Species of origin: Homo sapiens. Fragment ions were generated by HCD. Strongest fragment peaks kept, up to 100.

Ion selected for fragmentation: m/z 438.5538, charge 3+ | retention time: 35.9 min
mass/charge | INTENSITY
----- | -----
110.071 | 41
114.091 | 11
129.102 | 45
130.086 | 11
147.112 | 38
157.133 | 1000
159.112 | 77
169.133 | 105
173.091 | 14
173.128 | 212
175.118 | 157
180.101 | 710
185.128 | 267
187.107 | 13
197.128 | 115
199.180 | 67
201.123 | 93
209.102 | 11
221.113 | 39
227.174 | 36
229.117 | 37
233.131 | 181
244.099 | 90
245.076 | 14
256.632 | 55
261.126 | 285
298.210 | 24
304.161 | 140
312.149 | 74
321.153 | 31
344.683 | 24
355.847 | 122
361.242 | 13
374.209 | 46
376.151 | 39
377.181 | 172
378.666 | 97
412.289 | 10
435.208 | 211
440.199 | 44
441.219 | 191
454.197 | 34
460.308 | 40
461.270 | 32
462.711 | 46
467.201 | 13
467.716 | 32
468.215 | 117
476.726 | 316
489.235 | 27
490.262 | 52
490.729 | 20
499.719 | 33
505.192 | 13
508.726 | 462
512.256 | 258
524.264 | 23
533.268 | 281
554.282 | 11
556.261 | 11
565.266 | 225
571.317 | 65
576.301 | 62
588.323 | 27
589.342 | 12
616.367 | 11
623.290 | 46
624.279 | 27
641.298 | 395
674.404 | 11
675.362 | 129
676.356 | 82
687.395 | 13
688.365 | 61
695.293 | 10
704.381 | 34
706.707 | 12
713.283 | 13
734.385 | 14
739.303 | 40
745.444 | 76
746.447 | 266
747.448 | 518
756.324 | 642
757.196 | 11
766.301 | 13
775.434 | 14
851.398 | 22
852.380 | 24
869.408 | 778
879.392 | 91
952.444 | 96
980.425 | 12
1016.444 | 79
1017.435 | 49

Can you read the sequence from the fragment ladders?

Precursor m/z 438.5538 at 3+ works out to 1312.640 Da neutral mass.

y ladder as read from the C-terminus, with water plus a proton (19.018) as the base:
y1 175.118: +156.100 = R
y2 304.161: +129.043 = E
y3 441.219: +137.058 = H
y4 512.256: +71.037 = A
y5 641.298: +129.042 = E
y6 756.324: +115.026 = D
y7 869.408: +113.084 = L/I
y8 1016.444: +147.036 = M(+15.99)
From the last y ion up to MH+: 297.20 = a gap (residues unknown)

b ladder, starting at 1.007 for a proton, read from the N-terminus:
b2 185.128: +184.121 = a gap that fits A + L/I (order open)
b3 298.210: +113.082 = L/I

Putting the steps together: <184.121>LM[+15.9949]LDEAHER. This is not a full sequence. Leu and Ile weigh the same, so both are written L.

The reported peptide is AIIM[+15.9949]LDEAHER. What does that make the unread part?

AI accounts for the 184.121 gap (calc. 184.121).
Peptide mass: 1312.645 Da (calculated).

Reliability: very high, 99%
Assignments: 110.071 is Imm-H, 157.133 is a2, 175.118 is y1, 185.128 is b2, 199.180 is internal II-CO, 201.123 is internal LD-CO, 209.102 is internal AH, 221.113 is y3++, 227.174 is internal II, 229.117 is internal LD, 233.131 is internal IM[+15.9949]-CO, 245.076 is internal DE, 256.632 is y4++, 261.126 is internal IM[+15.9949], 298.210 is b3, 304.161 is y2, 312.149 is y5-H2O++, 321.153 is y5++, 374.209 is internal IIM[+15.9949], 376.151 is internal M[+15.9949]LD, 377.181 is y9+++, 378.666 is y6++, 435.208 is y7++, 441.219 is y3, 476.726 is y8-CH4SO++, 489.235 is internal IM[+15.9949]LD, 499.719 is y8-H2O++, 505.192 is internal M[+15.9949]LDE, 508.726 is y8++, 512.256 is y4, 533.268 is y9-CH4SO++, 556.261 is y9-H2O++, 565.266 is y9++, 623.290 is y5-H2O, 641.298 is y5, 739.303 is y6-NH3, 756.324 is y6, 851.398 is y7-H2O, 852.380 is y7-NH3, 869.408 is y7, 952.444 is y8-CH4SO, 1016.444 is y8